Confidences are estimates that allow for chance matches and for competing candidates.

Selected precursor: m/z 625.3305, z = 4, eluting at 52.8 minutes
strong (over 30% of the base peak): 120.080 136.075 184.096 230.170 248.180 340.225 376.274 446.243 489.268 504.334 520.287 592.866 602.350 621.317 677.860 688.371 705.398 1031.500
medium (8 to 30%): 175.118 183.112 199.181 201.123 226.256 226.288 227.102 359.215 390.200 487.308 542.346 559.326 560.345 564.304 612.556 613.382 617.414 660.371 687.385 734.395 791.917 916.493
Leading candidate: (tmt)-TDLEK(succ)DIISDTSGDFRK(tmt) (confidence 90%)
Mods: a TMT 6/10/11-plex tag on the N-terminus, succinylation on K5 and a TMT 6/10/11-plex tag on K17; Calculated mass: 2497.2954 Da; Error: -1.0 ppm; Explained intensity: 56%; Backbone bonds with an ion: 10 of 16
Explained peaks: 376.274 y1+; 340.225 y3++; 520.287 y7++; 621.317 y9++; 677.860 y10++; 734.395 y11++; 791.917 y12++; 446.243 b2+; 559.326 b3+; 688.371 b4+; 1031.500 b6+; 660.371 a4+; 183.112 int. IS-H2O; 201.123 int. IS; 120.080 Imm-F; 230.170 cleaved tag

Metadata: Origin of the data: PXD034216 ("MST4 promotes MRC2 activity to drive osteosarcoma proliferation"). Material from Homo sapiens was analysed. Conditions of this sample: strain: SaOS-2; material: osteosarcoma cells; tmt mix: MST4 overexpression and empty vector control, three replicates each. Protease used: trypsin. Run on Orbitrap Fusion, fragmented with HCD.